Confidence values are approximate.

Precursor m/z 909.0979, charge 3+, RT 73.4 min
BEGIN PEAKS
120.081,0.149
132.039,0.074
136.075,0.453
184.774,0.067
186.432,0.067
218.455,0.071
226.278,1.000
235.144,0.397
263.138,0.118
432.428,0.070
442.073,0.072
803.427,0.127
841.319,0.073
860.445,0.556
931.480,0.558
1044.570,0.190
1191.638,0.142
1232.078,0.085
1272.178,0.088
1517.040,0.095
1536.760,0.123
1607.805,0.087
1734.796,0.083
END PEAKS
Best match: YVQDNYTAYAGNSSFLAGPTDNTKK
Conf.: 0.90
Modified residues: none | Molecular formula: C120H177N31O42 | Monoisotopic mass: 2724.2667 Da | Error: +1.9 ppm | Share of listed intensity explained: 63% | Bonds covered: 8 of 24 | Order not fixed by the main ion series: Y1-V2, Q3-Y9, G11-S14, P19-K25
Ion assignments:
BEGIN PEAKS
120.081,0.149 imm F
132.039,0.074 ?
136.075,0.453 imm Y
184.774,0.067 ?
186.432,0.067 ?
218.455,0.071 ?
226.278,1.000 ?
235.144,0.397 a2
263.138,0.118 b2
432.428,0.070 ?
442.073,0.072 ?
803.427,0.127 y7
841.319,0.073 ?
860.445,0.556 y8
931.480,0.558 y9
1044.570,0.190 y10
1191.638,0.142 y11
1232.078,0.085 y23 2+
1272.178,0.088 ?
1517.040,0.095 ?
1536.760,0.123 y15
1607.805,0.087 y16
1734.796,0.083 ?
END PEAKS

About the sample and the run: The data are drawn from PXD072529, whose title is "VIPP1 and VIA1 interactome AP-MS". Species listed for the study: Synechocystis sp. PCC 6803 and Chlamydomonas reinhardtii. Sample conditions: extract: co-immunoprecipitation eluate, in-gel trypsin digest. Proteins were proteolysed with trypsin. Fragmentation: HCD.